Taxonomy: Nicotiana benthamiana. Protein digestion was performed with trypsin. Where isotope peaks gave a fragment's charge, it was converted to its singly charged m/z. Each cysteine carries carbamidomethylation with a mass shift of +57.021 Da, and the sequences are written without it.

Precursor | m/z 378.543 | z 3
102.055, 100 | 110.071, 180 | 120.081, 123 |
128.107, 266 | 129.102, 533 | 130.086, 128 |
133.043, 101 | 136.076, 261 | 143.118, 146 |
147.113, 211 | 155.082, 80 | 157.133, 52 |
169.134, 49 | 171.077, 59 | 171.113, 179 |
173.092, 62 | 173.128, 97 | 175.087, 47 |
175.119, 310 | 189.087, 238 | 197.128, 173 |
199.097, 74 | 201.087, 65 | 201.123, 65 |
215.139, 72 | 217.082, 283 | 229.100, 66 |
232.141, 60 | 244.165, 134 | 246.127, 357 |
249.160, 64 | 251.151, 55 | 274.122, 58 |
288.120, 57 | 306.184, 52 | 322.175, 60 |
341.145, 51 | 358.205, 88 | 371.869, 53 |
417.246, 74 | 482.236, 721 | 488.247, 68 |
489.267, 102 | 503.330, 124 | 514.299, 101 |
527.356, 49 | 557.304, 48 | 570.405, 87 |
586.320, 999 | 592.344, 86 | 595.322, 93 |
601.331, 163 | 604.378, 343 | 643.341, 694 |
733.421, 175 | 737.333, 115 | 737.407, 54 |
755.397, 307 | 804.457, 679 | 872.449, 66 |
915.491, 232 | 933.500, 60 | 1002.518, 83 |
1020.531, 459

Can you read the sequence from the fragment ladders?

Neutral mass 1132.607 Da (precursor m/z 378.543, 3+).

y ions in order from the C-terminus, measured from water plus a proton (19.018):
y1 175.119: +156.101 = R
y? 503.330: +328.211 = an unread stretch
y? 604.378: +101.048 = T
y? 733.421: +129.043 = E
y? 804.457: +71.036 = A
y? 933.500: +129.043 = E
y? 1020.531: +87.031 = S
Spacing between the final y ion and MH+: 113.08 = L/I

Putting the steps together: LSEAET[328.211]R. This is not a full sequence. L is written for L/I.

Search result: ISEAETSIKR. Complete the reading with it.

328.211 = SIK (calculated 328.211)
The peptide's calculated mass is 1132.609 Da.

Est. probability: 99%
Annotated peaks: 102.055 (imm E); 173.128 (a2); 175.119 (y1); 201.123 (b2); 288.120 (internal-SEA); 358.205 (y6-H2O^2); 503.330 (y4); 604.378 (y5); 733.421 (y6); 804.457 (y7); 915.491 (y8-H2O); 933.500 (y8); 1002.518 (y9-H2O); 1020.531 (y9)